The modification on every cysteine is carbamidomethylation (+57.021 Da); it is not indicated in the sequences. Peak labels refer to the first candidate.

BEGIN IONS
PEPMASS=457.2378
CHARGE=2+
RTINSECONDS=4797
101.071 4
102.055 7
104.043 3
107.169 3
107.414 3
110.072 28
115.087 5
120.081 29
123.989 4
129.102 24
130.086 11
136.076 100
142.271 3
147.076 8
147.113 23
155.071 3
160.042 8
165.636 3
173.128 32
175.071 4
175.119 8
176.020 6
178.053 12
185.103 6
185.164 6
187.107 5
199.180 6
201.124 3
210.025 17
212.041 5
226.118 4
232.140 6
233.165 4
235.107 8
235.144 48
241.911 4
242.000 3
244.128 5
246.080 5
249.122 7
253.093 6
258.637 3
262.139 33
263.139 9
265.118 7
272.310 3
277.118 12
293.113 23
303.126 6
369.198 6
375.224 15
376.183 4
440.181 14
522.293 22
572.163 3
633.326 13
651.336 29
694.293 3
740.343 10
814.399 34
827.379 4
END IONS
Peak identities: 147.113 -> y1, 262.139 -> y2, 375.224 -> y3, 522.293 -> y4, 651.336 -> y5, 814.399 -> y6, 263.139 -> b2, 129.102 -> y1-18, 130.086 -> y1-17, 244.128 -> y2-18, 633.326 -> y5-18, 235.144 -> a2, 249.122 -> internal EF-28, 265.118 -> internal YE-28, 277.118 -> internal EF, 293.113 -> internal YE, 440.181 -> internal YEF, 102.055 -> imm E, 120.081 -> imm F, 136.076 -> imm Y
Potential peptides:
  VYEFLDK | 99%
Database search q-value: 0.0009
Organism: Homo sapiens
Order not fixed by the main ion series: none

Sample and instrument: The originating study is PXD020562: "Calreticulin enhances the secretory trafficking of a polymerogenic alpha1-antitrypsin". In terms of species, the sample is from Homo sapiens. Digestion: trypsin. Fragmentation | HCD.